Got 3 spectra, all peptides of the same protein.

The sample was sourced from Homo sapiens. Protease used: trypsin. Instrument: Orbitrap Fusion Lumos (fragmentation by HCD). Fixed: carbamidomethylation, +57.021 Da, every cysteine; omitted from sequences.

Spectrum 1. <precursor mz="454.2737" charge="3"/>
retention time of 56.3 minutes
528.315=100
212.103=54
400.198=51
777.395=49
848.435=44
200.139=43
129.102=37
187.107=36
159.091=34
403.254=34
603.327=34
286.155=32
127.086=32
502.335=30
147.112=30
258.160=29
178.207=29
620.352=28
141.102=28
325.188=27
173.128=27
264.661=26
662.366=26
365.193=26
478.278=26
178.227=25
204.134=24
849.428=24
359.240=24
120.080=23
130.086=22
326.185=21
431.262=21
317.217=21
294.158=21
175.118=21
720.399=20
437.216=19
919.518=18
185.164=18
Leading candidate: AGVHIK[+114.0429]LPNLGK - 99%
Marked peaks: y5 528.315, a3 200.139, y1-H2O 129.102, y2-NH3 187.107, y1 147.112, int LPN 325.188, y5++ 264.661, b4 365.193, b5 478.278, y2 204.134, y1-NH3 130.086, y4 431.262, y3 317.217, int GVH 294.158

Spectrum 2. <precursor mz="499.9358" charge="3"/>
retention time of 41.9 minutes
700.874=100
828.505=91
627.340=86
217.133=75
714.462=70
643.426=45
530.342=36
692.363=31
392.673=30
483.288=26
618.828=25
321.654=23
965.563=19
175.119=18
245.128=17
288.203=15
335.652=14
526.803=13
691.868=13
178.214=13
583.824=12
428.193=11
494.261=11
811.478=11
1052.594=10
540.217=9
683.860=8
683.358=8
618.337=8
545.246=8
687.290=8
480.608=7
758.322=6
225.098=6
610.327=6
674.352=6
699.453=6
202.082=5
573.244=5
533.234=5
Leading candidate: PFSNSHNALK[+114.0429]LR - 99%
Marked peaks: y11++ 700.874, y6 828.505, y10++ 627.340, a2 217.133, y5 714.462, y4 643.426, y3 530.342, y11-NH3++ 692.363, b7++ 392.673, y7++ 483.288, y10-NH3++ 618.828, y7 965.563, y1 175.119, b2 245.128, y2 288.203, b6++ 335.652, y8++ 526.803, y11-H2O++ 691.868, y9++ 583.824, b8++ 428.193, parent-NH3+++ 494.261, y6-NH3 811.478, y8 1052.594, y10-H2O++ 618.337, int SH 225.098, int SN 202.082, b5 533.234

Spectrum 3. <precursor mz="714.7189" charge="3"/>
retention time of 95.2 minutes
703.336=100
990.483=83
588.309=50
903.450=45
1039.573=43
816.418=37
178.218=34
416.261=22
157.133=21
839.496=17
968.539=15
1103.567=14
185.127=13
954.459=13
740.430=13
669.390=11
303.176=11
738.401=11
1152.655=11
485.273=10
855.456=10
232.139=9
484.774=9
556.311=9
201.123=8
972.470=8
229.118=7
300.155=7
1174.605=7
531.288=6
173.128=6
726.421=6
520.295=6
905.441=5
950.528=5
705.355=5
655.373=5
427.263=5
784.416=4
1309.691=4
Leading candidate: AIEK[+114.0429]LAVEALSSLDGDLAGR - 99%
Marked peaks: y7 703.336, y10 990.483, y6 588.309, y9 903.450, b9 1039.573, y8 816.418, y4 416.261, a2 157.133, b7 839.496, b8 968.539, y11 1103.567, b2 185.127, b6 740.430, b5 669.390, y3 303.176, b10 1152.655, int IEK[+114.0429] 485.273, y2 232.139, b8++ 484.774, b4 556.311, int LS 201.123, y10-H2O 972.470, int VE 229.118, int AVE 300.155, y12 1174.605, y5 531.288, int LS-CO 173.128, b9++ 520.295, b8-H2O 950.528, int K[+114.0429]LA 427.263, b12-NH3 1309.691

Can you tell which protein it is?
Creatine kinase B-type (CKB, P12277).

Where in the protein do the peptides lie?
PFSNSHNALKLR (2-13), AIEKLAVEALSSLDGDLAGR (153-172), AGVHIKLPNLGK (293-304).

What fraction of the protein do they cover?
Coverage 12% (44/381 residues).